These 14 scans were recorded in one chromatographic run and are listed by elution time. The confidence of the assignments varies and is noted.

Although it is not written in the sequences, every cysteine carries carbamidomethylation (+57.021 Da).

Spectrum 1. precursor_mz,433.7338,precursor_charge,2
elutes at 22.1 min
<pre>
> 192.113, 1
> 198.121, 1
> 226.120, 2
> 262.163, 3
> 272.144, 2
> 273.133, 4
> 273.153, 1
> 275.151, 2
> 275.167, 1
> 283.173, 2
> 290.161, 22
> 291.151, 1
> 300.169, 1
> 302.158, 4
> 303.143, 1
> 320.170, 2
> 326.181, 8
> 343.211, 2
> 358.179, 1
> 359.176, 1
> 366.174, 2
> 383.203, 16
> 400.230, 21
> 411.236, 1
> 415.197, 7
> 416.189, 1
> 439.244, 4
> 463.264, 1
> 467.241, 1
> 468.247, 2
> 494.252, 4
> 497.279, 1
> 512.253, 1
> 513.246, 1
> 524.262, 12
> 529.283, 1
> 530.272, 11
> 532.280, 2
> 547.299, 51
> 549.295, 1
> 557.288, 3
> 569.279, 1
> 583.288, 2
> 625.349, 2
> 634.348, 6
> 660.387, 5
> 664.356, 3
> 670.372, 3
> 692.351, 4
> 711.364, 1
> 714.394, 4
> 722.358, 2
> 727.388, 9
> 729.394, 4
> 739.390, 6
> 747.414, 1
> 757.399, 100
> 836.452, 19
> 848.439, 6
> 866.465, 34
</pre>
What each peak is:
y(3) +PAR 343.211
y(4) +G 400.230
y(5) +F 547.299
y(6) +L 660.387
b(3) +HS[Dehydrated]L 320.170
b(4) +F 467.241
b(5) +G 524.262
b(7) +PA 692.351
y(3)-17 326.181
y(4)-17 383.203
y(5)-17 530.272
b(3)-18 302.158
a(4) 439.244
a(7) 664.356
precursor 866.465
int GPA 226.120
Candidates, best first:
1. HS[Dehydrated]LFGPAR	75%
2. something else	25%

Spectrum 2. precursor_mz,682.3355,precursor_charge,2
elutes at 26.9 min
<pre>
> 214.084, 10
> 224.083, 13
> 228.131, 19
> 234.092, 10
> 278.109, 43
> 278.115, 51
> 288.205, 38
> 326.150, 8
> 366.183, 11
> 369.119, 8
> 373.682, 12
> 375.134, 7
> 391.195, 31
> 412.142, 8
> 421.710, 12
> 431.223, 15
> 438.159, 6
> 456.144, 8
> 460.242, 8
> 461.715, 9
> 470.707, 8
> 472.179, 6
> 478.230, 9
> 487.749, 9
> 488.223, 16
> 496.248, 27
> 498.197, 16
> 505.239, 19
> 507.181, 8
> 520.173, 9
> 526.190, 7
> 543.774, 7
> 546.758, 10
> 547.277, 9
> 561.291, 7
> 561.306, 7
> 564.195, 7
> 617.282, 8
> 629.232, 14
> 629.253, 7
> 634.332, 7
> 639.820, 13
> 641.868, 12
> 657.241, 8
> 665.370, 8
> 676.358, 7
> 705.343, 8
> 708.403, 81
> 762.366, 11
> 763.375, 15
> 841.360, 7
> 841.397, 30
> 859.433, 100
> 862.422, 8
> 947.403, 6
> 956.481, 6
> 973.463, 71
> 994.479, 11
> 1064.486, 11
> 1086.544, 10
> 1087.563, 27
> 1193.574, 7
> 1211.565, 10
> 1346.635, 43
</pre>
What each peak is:
y(2) +LR 288.205
y(4) +GN[Deamidated] 460.242
y(5) +T 561.306
y(7) +SN 762.366
y(8) +P 859.433
y(9) +N 973.463
y(10) +I 1086.544
y(10)(2+) 543.774
b(2) +YN 278.115
b(3) +I 391.195
b(4) +N 505.239
y(8)-18 841.397
y(8)-17(2+) 421.710
y(9)-18(2+) 478.230
b(4)-17 488.223
Candidates, best first:
1. YNINPSNTGN[Deamidated]LR	98%
Theoretical neutral mass: 1362.6528 Da | Bonds covered: 7 of 11 | Source protein: TonB-dependent receptor (CCNA_00210, A0A0H3C4Q2) | Order taken from the database: Y1-N2, S6-N7, G9-N10, L11-R12

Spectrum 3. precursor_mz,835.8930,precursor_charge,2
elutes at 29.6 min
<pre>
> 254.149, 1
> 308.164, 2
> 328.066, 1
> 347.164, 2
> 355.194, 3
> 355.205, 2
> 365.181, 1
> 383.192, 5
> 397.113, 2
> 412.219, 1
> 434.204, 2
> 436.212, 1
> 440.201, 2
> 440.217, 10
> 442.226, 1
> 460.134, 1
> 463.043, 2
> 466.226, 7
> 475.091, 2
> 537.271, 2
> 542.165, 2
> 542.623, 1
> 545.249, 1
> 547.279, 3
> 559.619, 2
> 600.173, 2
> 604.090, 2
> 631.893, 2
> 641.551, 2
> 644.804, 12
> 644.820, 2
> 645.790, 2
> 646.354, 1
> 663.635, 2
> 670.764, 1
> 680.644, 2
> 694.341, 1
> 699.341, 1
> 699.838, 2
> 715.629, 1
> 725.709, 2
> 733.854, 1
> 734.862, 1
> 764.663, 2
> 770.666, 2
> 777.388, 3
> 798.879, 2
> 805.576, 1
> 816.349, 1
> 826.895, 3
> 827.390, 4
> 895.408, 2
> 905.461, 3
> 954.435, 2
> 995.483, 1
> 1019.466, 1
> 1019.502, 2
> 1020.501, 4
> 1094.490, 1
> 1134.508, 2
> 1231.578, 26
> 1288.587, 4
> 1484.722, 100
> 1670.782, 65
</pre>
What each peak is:
y(3) +GDR 347.164
y(4) +S 434.204
y(5) +I 547.279
y(6) +V 646.354
y(7) +M 777.388
y(8) +Q 905.461
y(10) +GG 1019.502
y(11) +N[Deamidated] 1134.508
y(12) +P 1231.578
y(13) +G 1288.587
y(13)(2+) 644.804
y(14)(2+) +V 694.341
y(15) +P 1484.722
b(4) 383.192
b(5) +G 440.217
b(6) +P 537.271
y(15)-18(2+) 733.854
y(16)-17(2+) 798.879
b(4)-18 365.181
a(5) 412.219
precursor-18(2+) 826.895
precursor-17(2+) 827.390
precursor 1670.782
int PVG 254.149
Candidates, best first:
1. GEPVGPN[Deamidated]GGQMVISGDR	98%
Theoretical neutral mass: 1669.7730 Da | Bonds covered: 12 of 16 | Source protein: Histidinol-phosphatase (CCNA_02335, A0A0H3CA67) | Order taken from the database: G1-E2, G15-R17

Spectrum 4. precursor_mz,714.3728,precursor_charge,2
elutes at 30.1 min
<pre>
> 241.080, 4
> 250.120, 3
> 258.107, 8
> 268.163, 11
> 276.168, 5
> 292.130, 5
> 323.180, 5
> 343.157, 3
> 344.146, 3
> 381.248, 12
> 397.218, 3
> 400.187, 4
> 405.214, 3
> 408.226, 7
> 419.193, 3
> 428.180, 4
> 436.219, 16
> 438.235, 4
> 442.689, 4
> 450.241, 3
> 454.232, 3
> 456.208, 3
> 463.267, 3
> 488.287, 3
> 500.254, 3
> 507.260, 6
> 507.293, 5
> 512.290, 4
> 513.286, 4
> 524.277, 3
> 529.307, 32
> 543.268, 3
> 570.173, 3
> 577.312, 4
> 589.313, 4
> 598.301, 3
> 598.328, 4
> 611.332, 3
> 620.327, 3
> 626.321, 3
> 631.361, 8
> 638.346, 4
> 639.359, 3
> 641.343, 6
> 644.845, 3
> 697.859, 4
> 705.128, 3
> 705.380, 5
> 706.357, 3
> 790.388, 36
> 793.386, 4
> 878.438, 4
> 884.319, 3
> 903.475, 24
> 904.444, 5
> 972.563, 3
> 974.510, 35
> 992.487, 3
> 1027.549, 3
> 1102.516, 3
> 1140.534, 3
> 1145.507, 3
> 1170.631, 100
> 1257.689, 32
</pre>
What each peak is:
y(2) +TR 276.168
y(5) +PGV 529.307
y(7) +CT 790.388
y(8) +L 903.475
y(9) +A 974.510
y(11) +PV 1170.631
b(2) +Q[Deamidated]Q 258.107
b(4) +PV 454.232
b(6) +AL 638.346
y(5)-17 512.290
y(11)-17(2+) 577.312
y(12)-17(2+) 641.343
b(2)-17 241.080
b(4)-18 436.219
b(5)-18 507.260
int PVA 268.163
int PVAL 381.248
Candidates, best first:
1. Q[Deamidated]QPVALCTPGVTR	65%
2. QQ[Deamidated]PVALCTPGVTR	35%
These differ only in where the modification sits.
Source protein: Outer membrane protein (CCNA_03609, A0A0H3CCM9)

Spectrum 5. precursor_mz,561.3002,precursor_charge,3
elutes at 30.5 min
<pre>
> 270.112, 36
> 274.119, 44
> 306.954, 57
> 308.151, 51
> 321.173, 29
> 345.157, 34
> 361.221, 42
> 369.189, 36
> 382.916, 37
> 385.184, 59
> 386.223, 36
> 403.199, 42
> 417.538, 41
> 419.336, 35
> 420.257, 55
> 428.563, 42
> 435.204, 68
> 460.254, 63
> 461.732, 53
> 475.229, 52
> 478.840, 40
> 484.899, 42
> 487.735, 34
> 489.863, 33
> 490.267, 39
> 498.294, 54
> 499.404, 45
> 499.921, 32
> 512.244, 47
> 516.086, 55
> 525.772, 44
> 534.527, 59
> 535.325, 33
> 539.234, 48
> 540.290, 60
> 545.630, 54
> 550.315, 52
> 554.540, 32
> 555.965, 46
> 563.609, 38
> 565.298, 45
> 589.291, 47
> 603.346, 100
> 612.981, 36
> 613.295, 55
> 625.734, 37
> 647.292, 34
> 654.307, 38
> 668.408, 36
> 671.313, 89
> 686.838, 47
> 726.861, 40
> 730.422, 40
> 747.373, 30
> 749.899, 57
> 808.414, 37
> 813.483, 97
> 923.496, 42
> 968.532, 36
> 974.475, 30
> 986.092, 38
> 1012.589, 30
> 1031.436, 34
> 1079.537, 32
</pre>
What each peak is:
y(3) +VSR 361.221
y(4) +Q[Deamidated] 490.267
y(5) +I 603.346
y(7) +PL 813.483
b(3) +RDP 369.189
b(6) +TNS 671.313
b(8)(2+) +PT 435.204
b(10) +PL 1079.537
b(9)-17(2+) 475.229
Candidates, best first:
1. RDPTNSPTPLIQ[Deamidated]VSR	60%
2. something else	40%

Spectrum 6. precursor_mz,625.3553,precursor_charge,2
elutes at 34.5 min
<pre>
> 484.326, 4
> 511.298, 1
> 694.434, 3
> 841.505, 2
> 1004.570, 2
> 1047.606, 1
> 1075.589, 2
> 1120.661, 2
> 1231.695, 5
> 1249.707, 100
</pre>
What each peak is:
y(4) 484.326
y(8)(2+) 511.298
y(9) +V 1120.661
b(9) 1075.589
y(6)-17 694.434
y(7)-17 841.505
y(8)-17 1004.570
precursor 1249.707
Candidates, best first:
1. EVYFARPVLR	90%
Theoretical neutral mass: 1248.6979 Da | Bonds covered: 4 of 9 | Source protein: Small ribosomal subunit protein uS9 (rpsI, B8H554) | Order taken from the database: Y3-R6, P7-L9

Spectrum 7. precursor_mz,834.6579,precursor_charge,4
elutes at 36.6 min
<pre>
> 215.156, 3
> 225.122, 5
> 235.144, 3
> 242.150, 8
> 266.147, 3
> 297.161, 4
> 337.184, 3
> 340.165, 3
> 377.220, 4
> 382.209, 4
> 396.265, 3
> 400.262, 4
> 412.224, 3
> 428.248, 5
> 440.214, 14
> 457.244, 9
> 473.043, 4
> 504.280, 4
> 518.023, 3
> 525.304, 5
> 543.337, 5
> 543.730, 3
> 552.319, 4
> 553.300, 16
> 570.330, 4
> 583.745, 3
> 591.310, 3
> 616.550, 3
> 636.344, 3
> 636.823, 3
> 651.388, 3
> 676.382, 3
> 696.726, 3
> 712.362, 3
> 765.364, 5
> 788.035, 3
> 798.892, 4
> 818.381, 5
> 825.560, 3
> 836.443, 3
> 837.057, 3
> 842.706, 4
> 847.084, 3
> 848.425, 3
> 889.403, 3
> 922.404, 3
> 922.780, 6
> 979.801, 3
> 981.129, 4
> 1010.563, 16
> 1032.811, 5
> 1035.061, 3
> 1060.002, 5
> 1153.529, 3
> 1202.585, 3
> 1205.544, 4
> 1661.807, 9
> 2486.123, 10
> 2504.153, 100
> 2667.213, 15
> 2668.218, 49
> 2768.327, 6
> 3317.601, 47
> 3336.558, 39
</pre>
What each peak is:
y(10) 1010.563
y(23) 2504.153
y(24) +Y 2667.213
b(2) +QL 242.150
b(5) +SAG 457.244
b(6) +I 570.330
y(23)-18 2486.123
b(2)-17 225.122
b(4)-18 382.209
b(5)-17 440.214
b(6)-18 552.319
b(6)-17 553.300
b(7)-18 651.388
Candidates, best first:
1. QLSAGIVYPN[Deamidated]GYQSHAFTETCPGHSTLLTGK	45%
2. something else	55%

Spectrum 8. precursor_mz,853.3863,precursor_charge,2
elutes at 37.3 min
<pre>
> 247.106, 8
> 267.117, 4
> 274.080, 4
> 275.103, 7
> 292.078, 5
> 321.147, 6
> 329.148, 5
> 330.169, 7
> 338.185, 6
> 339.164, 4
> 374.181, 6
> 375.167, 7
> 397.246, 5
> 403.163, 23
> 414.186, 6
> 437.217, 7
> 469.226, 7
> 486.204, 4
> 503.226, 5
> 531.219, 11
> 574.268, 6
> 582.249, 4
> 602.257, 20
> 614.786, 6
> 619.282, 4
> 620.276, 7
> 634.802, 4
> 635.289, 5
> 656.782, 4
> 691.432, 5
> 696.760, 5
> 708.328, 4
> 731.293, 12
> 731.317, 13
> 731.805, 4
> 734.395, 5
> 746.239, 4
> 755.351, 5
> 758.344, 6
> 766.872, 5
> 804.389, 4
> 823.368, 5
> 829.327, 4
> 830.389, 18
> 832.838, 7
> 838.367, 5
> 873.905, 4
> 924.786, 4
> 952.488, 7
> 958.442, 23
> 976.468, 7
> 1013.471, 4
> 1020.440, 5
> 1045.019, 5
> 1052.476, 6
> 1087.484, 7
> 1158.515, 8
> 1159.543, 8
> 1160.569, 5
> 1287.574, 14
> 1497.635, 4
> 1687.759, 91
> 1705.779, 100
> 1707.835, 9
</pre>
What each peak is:
y(2) +YR 338.185
y(3) +M 469.226
y(5) +FD 731.317
y(6) +V 830.389
y(7) +Q 958.442
y(8) +Q[Deamidated] 1087.484
y(9) +A 1158.515
b(6) 619.282
y(10)-18(2+) 634.802
y(10)-17(2+) 635.289
b(2)-17 275.103
b(4)-17 403.163
b(5)-17 531.219
b(6)-17 602.257
b(7)-17 731.293
Candidates, best first:
1. QYGAQAQ[Deamidated]QVFDMYR	99%
Theoretical neutral mass: 1704.7566 Da | Bonds covered: 7 of 13 | Source protein: Trigger factor (tig, B8GX17) | Order taken from the database: Q1-Q5, F10-D11, Y13-R14

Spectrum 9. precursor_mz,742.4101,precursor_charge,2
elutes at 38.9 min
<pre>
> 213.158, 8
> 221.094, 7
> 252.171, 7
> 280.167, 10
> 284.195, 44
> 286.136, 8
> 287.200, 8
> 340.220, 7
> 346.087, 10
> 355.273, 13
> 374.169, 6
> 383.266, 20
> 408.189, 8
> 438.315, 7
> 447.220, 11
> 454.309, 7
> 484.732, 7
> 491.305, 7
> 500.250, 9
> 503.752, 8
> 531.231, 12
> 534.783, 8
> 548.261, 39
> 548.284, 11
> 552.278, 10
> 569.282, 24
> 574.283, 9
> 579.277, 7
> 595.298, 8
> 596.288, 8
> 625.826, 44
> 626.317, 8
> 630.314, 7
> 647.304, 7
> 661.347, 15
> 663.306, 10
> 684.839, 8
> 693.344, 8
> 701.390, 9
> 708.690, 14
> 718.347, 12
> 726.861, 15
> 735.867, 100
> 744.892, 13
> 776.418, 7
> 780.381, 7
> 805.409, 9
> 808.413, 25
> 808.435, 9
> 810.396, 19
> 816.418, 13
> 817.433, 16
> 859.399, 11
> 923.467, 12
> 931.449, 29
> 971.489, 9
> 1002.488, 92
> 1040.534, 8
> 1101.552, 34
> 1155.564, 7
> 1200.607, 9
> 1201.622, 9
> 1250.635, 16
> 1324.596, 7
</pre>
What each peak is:
y(6) 701.390
y(7) +N[Deamidated] 816.418
y(8) +D 931.449
y(9) +A 1002.488
y(10) +V 1101.552
y(11) +V 1200.607
b(3) +AVL 284.195
b(4) +V 383.266
y(4)-18 454.309
int DN[Deamidated]D 346.087
Candidates, best first:
1. AVLVVADN[Deamidated]DNALLR	85%
2. something else	15%
Theoretical neutral mass: 1482.8042 Da | Bonds covered: 6 of 13 | Source protein: Electron transfer flavoprotein subunit alpha (CCNA_00763, A0A0H3C7R1) | Order taken from the database: A1-L3, D9-R14

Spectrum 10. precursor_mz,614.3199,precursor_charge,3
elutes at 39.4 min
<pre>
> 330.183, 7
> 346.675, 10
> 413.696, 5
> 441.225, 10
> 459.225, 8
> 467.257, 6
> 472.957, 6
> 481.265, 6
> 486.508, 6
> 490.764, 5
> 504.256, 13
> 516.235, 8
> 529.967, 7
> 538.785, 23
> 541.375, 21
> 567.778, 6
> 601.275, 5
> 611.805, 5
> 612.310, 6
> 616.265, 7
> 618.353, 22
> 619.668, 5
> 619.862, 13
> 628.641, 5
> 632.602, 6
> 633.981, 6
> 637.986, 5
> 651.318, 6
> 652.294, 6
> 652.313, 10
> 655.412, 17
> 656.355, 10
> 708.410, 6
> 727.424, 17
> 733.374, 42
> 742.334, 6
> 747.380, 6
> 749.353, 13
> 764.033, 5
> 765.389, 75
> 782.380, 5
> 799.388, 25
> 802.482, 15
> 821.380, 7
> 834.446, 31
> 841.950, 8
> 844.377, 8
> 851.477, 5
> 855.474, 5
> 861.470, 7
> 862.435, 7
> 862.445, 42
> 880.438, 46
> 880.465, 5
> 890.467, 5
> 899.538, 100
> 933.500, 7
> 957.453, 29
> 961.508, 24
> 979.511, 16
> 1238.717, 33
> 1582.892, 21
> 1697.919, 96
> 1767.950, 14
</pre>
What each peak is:
y(6) 618.353
y(7) +D 733.374
y(8) +F 880.438
y(9) +V 979.511
y(10)(2+) +P 538.785
b(7) 652.313
b(8) +L 765.389
b(9) +P 862.445
b(10) +V 961.508
b(10)(2+) 481.265
b(12)(2+) +FD 612.310
y(8)-18 862.435
b(8)-18 747.380
a(9) 834.446
int PVFD 459.225
Candidates, best first:
1. GGQ[Deamidated]THIGLPVFDTVAEAK	80%
2. something else	20%

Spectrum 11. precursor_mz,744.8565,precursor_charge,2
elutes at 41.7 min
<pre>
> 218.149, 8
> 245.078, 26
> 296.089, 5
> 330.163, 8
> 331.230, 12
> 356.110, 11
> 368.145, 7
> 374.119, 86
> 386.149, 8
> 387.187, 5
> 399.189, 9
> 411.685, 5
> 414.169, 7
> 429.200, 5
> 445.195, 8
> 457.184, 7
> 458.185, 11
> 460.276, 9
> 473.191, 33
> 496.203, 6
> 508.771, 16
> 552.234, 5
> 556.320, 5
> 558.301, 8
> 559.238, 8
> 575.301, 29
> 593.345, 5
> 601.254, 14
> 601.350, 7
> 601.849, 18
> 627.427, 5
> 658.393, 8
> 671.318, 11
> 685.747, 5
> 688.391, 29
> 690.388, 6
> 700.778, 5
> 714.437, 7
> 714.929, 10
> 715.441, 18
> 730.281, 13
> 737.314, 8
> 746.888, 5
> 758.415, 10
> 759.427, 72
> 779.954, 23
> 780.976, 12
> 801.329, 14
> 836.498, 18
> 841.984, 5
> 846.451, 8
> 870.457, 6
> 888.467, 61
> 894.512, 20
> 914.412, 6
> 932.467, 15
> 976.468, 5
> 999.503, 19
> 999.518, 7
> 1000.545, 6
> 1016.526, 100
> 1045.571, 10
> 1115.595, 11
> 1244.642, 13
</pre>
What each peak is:
y(2) +AK 218.149
y(3) +L 331.230
y(4) +E 460.276
y(5) +D 575.301
y(6) +L 688.391
y(7) +A 759.427
y(8) +E 888.467
y(9) +Q 1016.526
y(9)(2+) 508.771
y(10) +V 1115.595
y(10)(2+) 558.301
y(11) +E 1244.642
b(2) +DE 245.078
b(3) +E 374.119
b(4) +V 473.191
b(5) +Q 601.254
b(6) +E 730.281
b(7) +A 801.329
b(8) +L 914.412
y(8)-18 870.457
y(9)-17 999.503
b(3)-18 356.110
a(4) 445.195
int EALD 429.200
Candidates, best first:
1. DEEVQEALDELAK	99%
Theoretical neutral mass: 1487.6991 Da | Bonds covered: 10 of 12 | Source protein: Trigger factor (tig, B8GX17) | Order taken from the database: D1-E2, A12-K13

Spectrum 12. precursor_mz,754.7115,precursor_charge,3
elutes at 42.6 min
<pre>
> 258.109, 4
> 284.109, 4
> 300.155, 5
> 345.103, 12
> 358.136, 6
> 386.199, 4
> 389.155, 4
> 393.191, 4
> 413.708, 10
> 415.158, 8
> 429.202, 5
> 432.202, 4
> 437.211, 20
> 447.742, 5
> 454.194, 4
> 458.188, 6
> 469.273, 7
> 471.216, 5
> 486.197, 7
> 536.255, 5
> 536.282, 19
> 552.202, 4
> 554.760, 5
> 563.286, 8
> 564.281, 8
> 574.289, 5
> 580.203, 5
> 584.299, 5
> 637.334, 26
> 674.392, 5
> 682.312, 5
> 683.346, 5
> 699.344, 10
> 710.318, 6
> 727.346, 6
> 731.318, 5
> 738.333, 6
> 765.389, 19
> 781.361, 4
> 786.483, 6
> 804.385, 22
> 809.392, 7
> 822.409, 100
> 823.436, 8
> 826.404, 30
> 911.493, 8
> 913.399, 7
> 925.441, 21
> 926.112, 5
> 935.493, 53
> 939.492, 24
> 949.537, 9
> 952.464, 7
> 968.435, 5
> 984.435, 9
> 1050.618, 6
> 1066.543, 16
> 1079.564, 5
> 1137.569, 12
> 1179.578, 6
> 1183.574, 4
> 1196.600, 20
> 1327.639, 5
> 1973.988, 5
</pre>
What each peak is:
y(3) +FDR 437.211
y(4) +V 536.282
y(5) +T 637.334
y(6) +Q 765.389
y(7) +G 822.409
y(8) +I 935.493
y(9) +M 1066.543
y(10) +A 1137.569
b(6) 469.273
b(7) +N[Deamidated] 584.299
b(9) +NQ 826.404
b(10) +L 939.492
b(13) +ADA 1196.600
b(14) +M 1327.639
y(7)-18 804.385
y(18)-18(2+) 952.464
b(9)-17 809.392
b(13)-17 1179.578
a(10) 911.493
int ADA 258.109
int LAD 300.155
int N[Deamidated]NQ 358.136
int N[Deamidated]NQL 471.216
Candidates, best first:
1. VIAGGAN[Deamidated]NQLADAMIGQTVFDR	80%
2. VIAGGANNQ[Deamidated]LADAMIGQTVFDR	5%
3. VIAGGANN[Deamidated]QLADAMIGQTVFDR	5%
These differ only in where the modification sits.
Source protein: Glutamate dehydrogenase/leucine dehydrogenase (CCNA_02164, A0A0H3CBC2)

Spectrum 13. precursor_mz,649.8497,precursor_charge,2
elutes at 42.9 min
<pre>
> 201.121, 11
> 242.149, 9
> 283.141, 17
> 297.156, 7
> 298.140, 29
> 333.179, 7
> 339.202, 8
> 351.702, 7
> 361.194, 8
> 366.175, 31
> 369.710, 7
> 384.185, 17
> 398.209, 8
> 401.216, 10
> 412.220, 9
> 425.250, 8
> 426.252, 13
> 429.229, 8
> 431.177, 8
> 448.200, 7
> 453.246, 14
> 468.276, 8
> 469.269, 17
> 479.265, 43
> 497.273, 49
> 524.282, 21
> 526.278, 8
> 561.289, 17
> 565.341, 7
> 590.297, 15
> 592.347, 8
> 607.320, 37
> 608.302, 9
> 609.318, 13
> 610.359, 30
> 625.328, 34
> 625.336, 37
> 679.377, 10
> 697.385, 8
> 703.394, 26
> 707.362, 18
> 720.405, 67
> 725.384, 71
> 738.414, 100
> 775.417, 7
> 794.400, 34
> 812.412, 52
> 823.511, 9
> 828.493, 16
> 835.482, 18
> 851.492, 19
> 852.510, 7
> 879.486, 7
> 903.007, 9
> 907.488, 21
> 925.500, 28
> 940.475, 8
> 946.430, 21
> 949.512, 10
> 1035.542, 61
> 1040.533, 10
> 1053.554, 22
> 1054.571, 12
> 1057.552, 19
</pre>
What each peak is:
y(3) +SLN 333.179
y(4) +D 448.200
y(5) +L 561.289
y(7) +TI 775.417
y(10) +PGQ 1057.552
b(2) +QI 242.149
b(3) +P 339.202
b(5) +GQ 524.282
b(6) +T 625.328
b(7) +I 738.414
b(8) +L 851.492
b(10) +DS 1053.554
y(4)-17 431.177
y(10)-17 1040.533
b(6)-18 607.320
b(6)-17 608.302
b(7)-18 720.405
b(10)-18 1035.542
int PGQ 283.141
int PGQT 384.185
int PGQTI 497.273
int PGQTIL 610.359
Candidates, best first:
1. QIPGQTILDSLN	99%
Theoretical neutral mass: 1297.6878 Da | Bonds covered: 8 of 11 | Source protein: TonB-dependent receptor (CCNA_00210, A0A0H3C4Q2) | Order taken from the database: Q1-I2, G4-Q5, L11-N12

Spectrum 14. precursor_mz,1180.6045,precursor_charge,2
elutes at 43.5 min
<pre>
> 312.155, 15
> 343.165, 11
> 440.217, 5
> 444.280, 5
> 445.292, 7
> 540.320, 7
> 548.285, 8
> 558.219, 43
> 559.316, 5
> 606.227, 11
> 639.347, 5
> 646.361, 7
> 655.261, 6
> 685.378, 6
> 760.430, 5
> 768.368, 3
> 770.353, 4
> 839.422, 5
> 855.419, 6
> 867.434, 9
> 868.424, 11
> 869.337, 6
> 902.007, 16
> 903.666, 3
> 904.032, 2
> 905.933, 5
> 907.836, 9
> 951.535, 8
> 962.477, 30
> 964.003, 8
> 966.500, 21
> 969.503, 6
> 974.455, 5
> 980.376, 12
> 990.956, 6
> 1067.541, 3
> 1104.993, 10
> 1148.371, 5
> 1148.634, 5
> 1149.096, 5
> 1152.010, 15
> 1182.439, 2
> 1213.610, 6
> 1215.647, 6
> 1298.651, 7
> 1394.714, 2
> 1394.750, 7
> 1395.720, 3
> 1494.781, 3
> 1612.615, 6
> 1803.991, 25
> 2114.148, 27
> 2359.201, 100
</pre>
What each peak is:
y(4) 444.280
y(5) +N[Deamidated] 559.316
y(13) 1394.714
y(17)(2+) 902.007
y(18)(2+) +V 951.535
y(20) +PD 2114.148
b(5) 558.219
b(7) +PL 768.368
b(8) +V 867.434
b(9) +V 966.500
int PDV 312.155
int EVN 343.165
int PEVN 440.217
y(13) M+1 1395.720
Candidates, best first:
1. MDPDVPLVVPEVNPEAVN[Deamidated]SLPK	35%
2. MDPDVPLVVPEVNPEAVN[Deamidated]SIPK	35%
3. something else	30%
These differ only by I and L, which have the same mass.

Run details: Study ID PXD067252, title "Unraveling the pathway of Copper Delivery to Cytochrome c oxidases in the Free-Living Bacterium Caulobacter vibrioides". Derived from Caulobacter vibrioides NA1000. Sample details: strain: NA1000; material: whole cells. Digestion protease: trypsin. The measurements were made on timsTOF Pro.